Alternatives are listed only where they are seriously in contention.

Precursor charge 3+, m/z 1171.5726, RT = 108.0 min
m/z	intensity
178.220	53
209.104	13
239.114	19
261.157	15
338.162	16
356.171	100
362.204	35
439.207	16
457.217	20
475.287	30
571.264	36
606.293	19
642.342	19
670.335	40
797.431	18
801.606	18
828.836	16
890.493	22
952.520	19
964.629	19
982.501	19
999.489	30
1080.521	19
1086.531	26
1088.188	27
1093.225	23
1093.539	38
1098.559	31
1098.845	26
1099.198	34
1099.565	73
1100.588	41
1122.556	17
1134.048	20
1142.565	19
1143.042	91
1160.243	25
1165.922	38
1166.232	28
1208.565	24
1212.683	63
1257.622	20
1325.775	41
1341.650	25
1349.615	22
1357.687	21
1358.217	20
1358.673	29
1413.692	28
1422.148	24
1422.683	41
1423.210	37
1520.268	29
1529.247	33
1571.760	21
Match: FAHTNVESLVNEYDDN[-17.0265]GEGIILFRPSHLTNK (prob. 0.35)
Observed mass: 3511.696 Da
Fragment annotation: 261.157 is y2, 362.204 is y3, 475.287 is y4, 952.520 is y8, 1212.683 is y10, 1325.775 is y11, 1086.531 is y19^2, 1257.622 is y22^2, 1357.687 is y24^2, 1122.556 is y30^3, 356.171 is b3, 457.217 is b4, 571.264 is b5, 670.335 is b6, 999.489 is b9, 1098.559 is b10, 1341.650 is b12, 1142.565 is y20-17^2, 1413.692 is y25-17^2, 1520.268 is y27-17^2, 338.162 is b3-18, 439.207 is b4-18, 1165.922 is precursor-17^3, 209.104 is internal-AH, 239.114 is internal-HT

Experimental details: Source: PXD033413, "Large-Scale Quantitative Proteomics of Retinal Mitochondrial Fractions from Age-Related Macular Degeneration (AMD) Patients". Source species: Homo sapiens. Proteolysis was carried out with trypsin. Acquired on Orbitrap Fusion Lumos.